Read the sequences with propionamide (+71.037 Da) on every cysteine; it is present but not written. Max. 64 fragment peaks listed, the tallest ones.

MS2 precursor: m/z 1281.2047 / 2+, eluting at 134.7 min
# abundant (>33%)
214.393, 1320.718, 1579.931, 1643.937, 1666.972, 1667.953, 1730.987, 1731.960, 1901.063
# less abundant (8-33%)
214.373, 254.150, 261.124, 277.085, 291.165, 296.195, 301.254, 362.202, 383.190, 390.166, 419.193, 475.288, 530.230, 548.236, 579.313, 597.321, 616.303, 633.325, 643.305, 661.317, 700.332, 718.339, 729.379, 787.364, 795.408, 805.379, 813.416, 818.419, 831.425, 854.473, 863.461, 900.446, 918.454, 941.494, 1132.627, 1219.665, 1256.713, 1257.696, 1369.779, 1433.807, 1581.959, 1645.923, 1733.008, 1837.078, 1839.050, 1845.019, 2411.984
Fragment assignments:
291.165	y3
362.202	y4
475.288	y5
863.461	y8
1132.627	y11
1219.665	y12
1320.718	y13
1433.807	y14
1643.937	y16
1730.987	y17
1901.063	y19
419.193	b4
548.236	b5
661.317	b6
718.339	b7
831.425	b8
918.454	b9
1256.713	y13-CH4SO
1579.931	y16-CH4SO
1666.972	y17-CH4SO
1837.078	y19-CH4SO
254.150	b3-H2O
530.230	b5-H2O
597.321	b6-CH4SO
643.305	b6-H2O
700.332	b7-H2O
813.416	b8-H2O
900.446	b9-H2O
633.325	a6
261.124	LM(ox) internal
277.085	M(ox)E internal
390.166	LM(ox)E internal
Sequence: GTLM(ox)ELGISPIITSGLVM(ox)QLLAGSK
Match probability: 0.99
Theoretical neutral mass: 2560.3856 Da
Share of listed intensity explained: 68%
Bond coverage: 14 of 24
Protein match: Translocon Sec61/SecY plug domain-containing protein (PANT1444_LOCUS4137, A0A7S0E7Q3)
Location: 93-117
Neutral mass: 2560.395 Da

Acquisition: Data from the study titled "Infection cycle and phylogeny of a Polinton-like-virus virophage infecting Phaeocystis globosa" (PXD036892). Experimental condition: method: Q Exactive HF. The digestion used trypsin. Dissociation method: HCD.